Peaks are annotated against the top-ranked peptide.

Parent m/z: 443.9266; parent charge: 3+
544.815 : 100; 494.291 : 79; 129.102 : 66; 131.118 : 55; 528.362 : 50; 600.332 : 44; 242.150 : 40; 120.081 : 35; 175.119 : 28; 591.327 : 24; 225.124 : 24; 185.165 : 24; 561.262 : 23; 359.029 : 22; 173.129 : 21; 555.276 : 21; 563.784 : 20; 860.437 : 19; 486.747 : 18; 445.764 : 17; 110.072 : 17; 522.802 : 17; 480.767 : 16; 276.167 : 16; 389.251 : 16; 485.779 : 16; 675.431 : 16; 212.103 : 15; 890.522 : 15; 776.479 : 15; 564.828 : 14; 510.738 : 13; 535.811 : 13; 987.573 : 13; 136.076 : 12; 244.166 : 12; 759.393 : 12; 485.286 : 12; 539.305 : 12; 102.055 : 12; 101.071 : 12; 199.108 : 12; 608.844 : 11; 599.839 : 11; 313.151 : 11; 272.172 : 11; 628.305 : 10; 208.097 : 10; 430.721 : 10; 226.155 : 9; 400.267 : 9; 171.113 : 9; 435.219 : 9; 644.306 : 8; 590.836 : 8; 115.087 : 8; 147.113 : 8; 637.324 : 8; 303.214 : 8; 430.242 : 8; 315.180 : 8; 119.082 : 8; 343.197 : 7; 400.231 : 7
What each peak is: [(147.113, "y1 +K"), (303.214, "y2 +R"), (528.362, "y4 +PK"), (675.431, "y5 +F"), (776.479, "y6 +T"), (890.522, "y7 +N"), (445.764, "y7²⁺"), (987.573, "y8 +P"), (494.291, "y8²⁺"), (544.815, "y9²⁺ +T"), (608.844, "y10²⁺ +Q"), (242.150, "b2 +LQ"), (343.197, "b3 +T"), (129.102, "y1-H2O"), (485.286, "y8-H2O²⁺"), (485.779, "y8-NH3²⁺"), (535.811, "y9-H2O²⁺"), (599.839, "y10-H2O²⁺"), (600.332, "y10-NH3²⁺"), (225.124, "b2-NH3"), (171.113, "internal TP-CO"), (199.108, "internal TP"), (212.103, "internal PN"), (226.155, "internal PK"), (313.151, "internal TPN"), (101.071, "imm Q"), (120.081, "imm F")]
Top hit: LQTPNTFPKRK
Certainty: near certain
Elemental formula: C60H100N18O16
Precursor error: +1.1 ppm
Intensity explained: 54%
Backbone bonds with an ion: 9 of 10
Source protein: Nucleolar and coiled-body phosphoprotein 1 (NOLC1, Q14978)
Species: Homo sapiens

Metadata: Biological source: Homo sapiens. Sample conditions: strain: K562; material: nuclear fraction; extract: total protein; method: nanoLC-MS/MS Q Exactive Plus, data-dependent; fraction: unfractionated. The proteins had been digested by trypsin. The peptide ions were fragmented by HCD.